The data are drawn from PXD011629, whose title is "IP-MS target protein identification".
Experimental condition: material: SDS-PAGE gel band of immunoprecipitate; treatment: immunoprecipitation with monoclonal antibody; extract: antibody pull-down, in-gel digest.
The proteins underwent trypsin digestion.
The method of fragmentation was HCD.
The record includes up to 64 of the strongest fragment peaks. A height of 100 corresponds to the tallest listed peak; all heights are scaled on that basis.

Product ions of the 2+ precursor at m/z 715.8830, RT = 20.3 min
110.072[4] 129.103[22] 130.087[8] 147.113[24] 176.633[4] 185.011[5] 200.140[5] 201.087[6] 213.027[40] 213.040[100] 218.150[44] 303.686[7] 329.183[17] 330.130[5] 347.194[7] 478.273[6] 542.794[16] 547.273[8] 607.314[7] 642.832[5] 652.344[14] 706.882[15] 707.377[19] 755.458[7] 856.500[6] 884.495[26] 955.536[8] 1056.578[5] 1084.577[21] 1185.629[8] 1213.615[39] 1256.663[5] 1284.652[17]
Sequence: RKQQTLEAEEAK
P(correct): 99%
Also possible: none
Modified residues: none | Elemental formula: C59H103N19O22 | Precursor error: -0.7 ppm | Matched intensity: 67% | Species: Homo sapiens | Order not shown by the fragments: R1-L6
Peak assignments: {"218.15": "y2", "1213.62": "b10", "884.50": "b7", "147.11": "y1", "129.10": "y1-H2O", "1084.58": "b9", "707.38": "precursor-NH3²⁺", "329.18": "y3-H2O", "1284.65": "b11", "542.79": "b9²⁺", "706.88": "precursor-H2O²⁺", "130.09": "y1-NH3", "955.54": "b8", "1185.63": "a10", "547.27": "y5", "755.46": "b6", "607.31": "b10²⁺", "347.19": "y3", "478.27": "b8²⁺", "201.09": "int(EA)", "856.50": "a7", "200.14": "y2-H2O", "1256.66": "a11", "1056.58": "a9", "642.83": "b11²⁺", "330.13": "int(EAE)"}